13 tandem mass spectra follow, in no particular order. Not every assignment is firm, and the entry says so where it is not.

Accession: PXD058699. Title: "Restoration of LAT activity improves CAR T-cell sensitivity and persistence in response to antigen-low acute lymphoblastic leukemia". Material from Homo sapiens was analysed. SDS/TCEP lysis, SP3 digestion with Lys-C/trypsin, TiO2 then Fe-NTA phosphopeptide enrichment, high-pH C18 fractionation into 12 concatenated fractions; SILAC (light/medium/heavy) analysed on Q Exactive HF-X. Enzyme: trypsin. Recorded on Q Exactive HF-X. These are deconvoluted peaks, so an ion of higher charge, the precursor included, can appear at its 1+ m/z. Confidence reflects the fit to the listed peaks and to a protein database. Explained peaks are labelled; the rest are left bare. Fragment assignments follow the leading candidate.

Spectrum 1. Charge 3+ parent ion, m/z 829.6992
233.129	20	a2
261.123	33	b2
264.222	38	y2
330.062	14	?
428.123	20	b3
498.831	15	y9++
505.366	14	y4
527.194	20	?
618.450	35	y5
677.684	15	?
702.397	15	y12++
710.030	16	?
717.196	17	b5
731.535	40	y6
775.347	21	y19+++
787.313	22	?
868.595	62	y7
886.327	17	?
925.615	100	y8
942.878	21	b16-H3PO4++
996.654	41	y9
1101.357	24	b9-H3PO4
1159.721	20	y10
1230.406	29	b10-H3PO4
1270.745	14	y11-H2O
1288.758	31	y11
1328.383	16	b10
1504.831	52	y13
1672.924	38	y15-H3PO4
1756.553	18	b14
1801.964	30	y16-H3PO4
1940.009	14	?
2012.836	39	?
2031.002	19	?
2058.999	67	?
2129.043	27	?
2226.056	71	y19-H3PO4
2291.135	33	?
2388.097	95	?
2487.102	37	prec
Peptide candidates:
1. YPS(+79.97)C(+57.02)ES(+79.97)VTDEYAGHLIQILK(+4.03)	80%
2. Y(+79.97)PSC(+57.02)ES(+79.97)VTDEYAGHLIQILK(+4.03)	15%
These differ only in where the modification sits.

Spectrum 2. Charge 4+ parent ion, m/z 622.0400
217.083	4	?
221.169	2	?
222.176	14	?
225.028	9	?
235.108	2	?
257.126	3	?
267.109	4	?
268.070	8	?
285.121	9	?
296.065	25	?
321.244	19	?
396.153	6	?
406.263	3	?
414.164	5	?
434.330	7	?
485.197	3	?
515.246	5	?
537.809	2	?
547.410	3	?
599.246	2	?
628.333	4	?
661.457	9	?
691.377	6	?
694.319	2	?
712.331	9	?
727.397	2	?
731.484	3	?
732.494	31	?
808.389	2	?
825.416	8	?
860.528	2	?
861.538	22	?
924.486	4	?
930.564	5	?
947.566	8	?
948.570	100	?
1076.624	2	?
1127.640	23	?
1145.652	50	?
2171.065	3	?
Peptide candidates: unknown

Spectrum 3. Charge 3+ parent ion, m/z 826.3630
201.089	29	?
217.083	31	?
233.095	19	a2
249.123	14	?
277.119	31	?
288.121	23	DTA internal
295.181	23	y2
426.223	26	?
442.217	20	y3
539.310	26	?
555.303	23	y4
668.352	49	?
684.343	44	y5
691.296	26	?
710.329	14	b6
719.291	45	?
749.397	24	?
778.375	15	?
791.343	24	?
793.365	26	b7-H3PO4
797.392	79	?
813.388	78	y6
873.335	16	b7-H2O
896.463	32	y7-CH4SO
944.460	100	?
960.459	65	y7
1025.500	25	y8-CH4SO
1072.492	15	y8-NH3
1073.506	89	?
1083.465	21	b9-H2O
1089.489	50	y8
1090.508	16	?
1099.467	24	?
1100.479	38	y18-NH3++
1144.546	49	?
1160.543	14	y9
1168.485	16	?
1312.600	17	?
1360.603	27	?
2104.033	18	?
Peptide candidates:
1. EMDTAR(+6.02)T(+79.97)PLSEAEFEEIM(+15.99)NR(+6.02)	50%
2. EMDT(+79.97)AR(+6.02)TPLSEAEFEEIM(+15.99)NR(+6.02)	40%
These differ only in where the modification sits.

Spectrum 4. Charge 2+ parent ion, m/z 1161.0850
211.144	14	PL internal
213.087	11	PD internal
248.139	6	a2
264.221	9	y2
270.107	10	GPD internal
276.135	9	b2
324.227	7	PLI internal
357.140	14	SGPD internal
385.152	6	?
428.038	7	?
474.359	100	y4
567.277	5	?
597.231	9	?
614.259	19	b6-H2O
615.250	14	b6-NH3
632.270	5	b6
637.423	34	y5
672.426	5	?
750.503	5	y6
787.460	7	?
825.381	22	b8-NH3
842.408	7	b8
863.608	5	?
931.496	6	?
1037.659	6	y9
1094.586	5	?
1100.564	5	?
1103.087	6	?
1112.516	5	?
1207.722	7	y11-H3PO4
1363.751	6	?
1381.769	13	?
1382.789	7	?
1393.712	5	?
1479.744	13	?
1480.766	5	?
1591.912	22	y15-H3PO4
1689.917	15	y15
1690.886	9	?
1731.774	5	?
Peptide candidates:
1. QFSGPDPLSSTS(+79.97)SSLLYPLIK(+4.03)	45%
2. QFSGPDPLSST(+79.97)SSSLLYPLIK(+4.03)	25%
3. QFSGPDPLSS(+79.97)TSSSLLYPLIK(+4.03)	10%
4. QFSGPDPLS(+79.97)STSSSLLYPLIK(+4.03)	5%
These differ only in where the modification sits.

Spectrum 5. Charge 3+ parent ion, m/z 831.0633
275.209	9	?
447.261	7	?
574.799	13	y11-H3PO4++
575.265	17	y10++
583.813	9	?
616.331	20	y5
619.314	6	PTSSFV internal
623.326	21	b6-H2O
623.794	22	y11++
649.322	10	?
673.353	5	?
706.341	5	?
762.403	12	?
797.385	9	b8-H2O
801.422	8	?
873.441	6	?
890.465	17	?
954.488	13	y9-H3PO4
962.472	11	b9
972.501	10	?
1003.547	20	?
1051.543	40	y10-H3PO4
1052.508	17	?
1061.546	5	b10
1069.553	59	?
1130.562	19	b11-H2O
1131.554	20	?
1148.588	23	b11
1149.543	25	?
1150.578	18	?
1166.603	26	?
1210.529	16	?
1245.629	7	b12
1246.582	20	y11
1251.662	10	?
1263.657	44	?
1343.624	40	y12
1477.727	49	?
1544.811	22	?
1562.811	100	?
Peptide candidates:
1. IPMTPTSSFVSPPPPTAS(+79.97)PHSNR(+6.02)	60%
2. IPMTPTSSFVS(+79.97)PPPPTASPHSNR(+6.02)	20%
3. IPMTPTSSFVSPPPPT(+79.97)ASPHSNR(+6.02)	5%
These differ only in where the modification sits.

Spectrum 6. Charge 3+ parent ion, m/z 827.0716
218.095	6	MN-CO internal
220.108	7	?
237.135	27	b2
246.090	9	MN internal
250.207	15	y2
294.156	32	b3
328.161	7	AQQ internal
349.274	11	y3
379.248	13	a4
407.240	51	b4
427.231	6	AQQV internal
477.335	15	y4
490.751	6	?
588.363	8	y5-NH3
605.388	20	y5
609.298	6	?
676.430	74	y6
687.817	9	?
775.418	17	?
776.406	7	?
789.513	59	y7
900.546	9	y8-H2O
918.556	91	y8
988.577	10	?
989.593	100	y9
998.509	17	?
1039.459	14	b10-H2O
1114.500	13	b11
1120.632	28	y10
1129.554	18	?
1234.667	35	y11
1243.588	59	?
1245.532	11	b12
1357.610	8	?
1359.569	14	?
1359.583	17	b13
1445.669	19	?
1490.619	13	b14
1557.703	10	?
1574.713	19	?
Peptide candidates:
1. VHGLPTTS(+79.97)PSGMNMAELAQQVVK(+4.03)	75%
2. VHGLPTT(+79.97)SPSGMNMAELAQQVVK(+4.03)	10%
3. VHGLPT(+79.97)TSPSGMNMAELAQQVVK(+4.03)	10%
These differ only in where the modification sits.

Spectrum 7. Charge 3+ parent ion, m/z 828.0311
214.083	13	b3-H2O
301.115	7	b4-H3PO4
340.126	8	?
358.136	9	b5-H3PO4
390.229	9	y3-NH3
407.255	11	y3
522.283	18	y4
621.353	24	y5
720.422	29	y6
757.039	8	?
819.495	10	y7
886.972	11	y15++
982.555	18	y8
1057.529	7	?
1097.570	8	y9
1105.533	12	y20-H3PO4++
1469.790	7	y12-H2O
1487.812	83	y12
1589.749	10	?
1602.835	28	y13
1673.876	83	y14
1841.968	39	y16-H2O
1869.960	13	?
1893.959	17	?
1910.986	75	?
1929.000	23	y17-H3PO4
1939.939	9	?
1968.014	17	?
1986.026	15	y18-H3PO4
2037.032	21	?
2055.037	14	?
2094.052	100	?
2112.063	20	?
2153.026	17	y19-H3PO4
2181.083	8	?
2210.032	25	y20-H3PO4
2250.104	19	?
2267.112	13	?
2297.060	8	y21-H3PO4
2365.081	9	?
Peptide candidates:
1. SSGS(+79.97)GS(+79.97)SVADER(+6.02)VDYVVVDQQK(+4.03)	30%
2. S(+79.97)SGSGS(+79.97)SVADER(+6.02)VDYVVVDQQK(+4.03)	20%
3. SS(+79.97)GSGS(+79.97)SVADER(+6.02)VDYVVVDQQK(+4.03)	15%
4. SSGS(+79.97)GSS(+79.97)VADER(+6.02)VDYVVVDQQK(+4.03)	10%
These differ only in where the modification sits.

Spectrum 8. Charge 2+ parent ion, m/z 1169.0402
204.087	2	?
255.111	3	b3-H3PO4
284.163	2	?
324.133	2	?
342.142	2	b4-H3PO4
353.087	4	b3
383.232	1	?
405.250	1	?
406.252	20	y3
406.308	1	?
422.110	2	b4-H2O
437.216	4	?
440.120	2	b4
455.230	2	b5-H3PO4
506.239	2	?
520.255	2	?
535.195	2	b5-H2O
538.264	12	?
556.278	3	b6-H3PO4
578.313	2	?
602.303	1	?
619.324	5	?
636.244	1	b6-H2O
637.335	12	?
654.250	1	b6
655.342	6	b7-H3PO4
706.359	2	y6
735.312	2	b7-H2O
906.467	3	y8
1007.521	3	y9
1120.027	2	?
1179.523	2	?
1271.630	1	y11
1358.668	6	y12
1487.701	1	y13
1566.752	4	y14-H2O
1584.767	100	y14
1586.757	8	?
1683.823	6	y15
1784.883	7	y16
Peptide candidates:
1. S(+79.97)GQSLTVPESTYTSIQGDPQR(+6.02)	98%

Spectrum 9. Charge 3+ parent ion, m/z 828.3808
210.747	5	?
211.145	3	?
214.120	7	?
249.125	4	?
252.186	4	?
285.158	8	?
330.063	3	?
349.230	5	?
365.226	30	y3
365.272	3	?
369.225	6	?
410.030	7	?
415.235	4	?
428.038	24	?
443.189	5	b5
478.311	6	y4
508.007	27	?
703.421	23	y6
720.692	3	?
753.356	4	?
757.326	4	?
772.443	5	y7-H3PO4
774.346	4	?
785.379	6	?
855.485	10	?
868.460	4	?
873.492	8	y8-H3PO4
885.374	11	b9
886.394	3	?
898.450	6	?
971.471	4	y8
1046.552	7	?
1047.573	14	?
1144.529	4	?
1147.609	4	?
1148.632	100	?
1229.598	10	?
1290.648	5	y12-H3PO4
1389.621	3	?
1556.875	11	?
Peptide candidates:
1. AEGGQGEQQPLSGSWTS(+79.97)PQLPSR(+6.02)	90%

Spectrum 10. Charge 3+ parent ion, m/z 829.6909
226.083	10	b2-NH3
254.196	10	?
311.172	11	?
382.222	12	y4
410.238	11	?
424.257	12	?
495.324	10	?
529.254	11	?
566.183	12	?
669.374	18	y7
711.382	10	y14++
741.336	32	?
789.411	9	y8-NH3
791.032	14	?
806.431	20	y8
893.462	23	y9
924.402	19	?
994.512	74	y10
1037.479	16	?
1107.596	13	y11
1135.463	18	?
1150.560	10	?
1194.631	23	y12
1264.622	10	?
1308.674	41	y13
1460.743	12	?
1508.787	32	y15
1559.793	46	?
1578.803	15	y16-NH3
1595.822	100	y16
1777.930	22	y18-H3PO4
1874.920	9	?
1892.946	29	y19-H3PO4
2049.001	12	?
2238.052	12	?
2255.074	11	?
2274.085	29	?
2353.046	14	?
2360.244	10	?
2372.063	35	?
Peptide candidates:
1. QNS(+79.97)SDS(+79.97)ISSLNSITSHSSIGSSK(+4.03)	25%
2. QNSS(+79.97)DS(+79.97)ISSLNSITSHSSIGSSK(+4.03)	20%
3. QNS(+79.97)S(+79.97)DSISSLNSITSHSSIGSSK(+4.03)	20%
4. QNS(+79.97)SDSIS(+79.97)SLNSITSHSSIGSSK(+4.03)	10%
These differ only in where the modification sits.

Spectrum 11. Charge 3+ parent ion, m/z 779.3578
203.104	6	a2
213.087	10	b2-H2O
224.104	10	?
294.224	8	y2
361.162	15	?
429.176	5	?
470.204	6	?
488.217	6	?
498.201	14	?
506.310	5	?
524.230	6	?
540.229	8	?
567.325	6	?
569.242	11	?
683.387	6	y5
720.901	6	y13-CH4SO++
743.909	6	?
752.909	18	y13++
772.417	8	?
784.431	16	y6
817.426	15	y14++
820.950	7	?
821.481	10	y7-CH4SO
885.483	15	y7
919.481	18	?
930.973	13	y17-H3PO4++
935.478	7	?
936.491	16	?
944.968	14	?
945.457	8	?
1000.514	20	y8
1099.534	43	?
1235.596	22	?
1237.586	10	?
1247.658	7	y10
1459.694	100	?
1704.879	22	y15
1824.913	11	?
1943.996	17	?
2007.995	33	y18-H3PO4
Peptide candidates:
1. ETFS(+79.97)SAEGTVDK(+4.03)DTTIM(+15.99)ELR(+6.02)	50%
2. ETFSS(+79.97)AEGTVDK(+4.03)DTTIM(+15.99)ELR(+6.02)	45%
These differ only in where the modification sits.

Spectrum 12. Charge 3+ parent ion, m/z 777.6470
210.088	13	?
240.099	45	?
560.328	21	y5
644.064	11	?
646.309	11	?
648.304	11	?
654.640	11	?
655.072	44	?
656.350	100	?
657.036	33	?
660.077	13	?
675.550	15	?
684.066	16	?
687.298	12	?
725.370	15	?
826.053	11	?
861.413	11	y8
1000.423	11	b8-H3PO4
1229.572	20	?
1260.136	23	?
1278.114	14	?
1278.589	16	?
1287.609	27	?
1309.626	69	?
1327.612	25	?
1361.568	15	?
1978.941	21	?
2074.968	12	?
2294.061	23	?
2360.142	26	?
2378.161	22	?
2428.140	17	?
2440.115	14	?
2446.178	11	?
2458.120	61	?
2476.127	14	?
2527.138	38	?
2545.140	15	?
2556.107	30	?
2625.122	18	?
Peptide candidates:
1. M(+15.99)R(+6.02)EDYDS(+79.97)VEQDGDEPGPQR(+6.02)	45%
2. M(+15.99)R(+6.02)EDY(+79.97)DSVEQDGDEPGPQR(+6.02)	10%
These differ only in where the modification sits.

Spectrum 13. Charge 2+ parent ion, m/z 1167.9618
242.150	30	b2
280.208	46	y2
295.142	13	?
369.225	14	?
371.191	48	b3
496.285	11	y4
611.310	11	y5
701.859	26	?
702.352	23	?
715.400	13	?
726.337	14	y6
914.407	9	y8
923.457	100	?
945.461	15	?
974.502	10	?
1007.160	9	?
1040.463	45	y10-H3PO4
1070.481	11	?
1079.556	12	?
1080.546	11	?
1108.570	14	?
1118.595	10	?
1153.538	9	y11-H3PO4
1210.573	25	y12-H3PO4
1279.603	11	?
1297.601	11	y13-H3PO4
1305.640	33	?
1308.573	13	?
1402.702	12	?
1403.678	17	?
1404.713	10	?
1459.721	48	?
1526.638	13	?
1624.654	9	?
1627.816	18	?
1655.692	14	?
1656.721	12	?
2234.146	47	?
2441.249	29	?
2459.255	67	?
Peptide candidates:
1. LQELES(+79.97)C(+57.02)SGLGS(+79.97)TSDDTDVR(+6.02)	85%
2. LQELES(+79.97)C(+57.02)SGLGSTS(+79.97)DDTDVR(+6.02)	10%
These differ only in where the modification sits.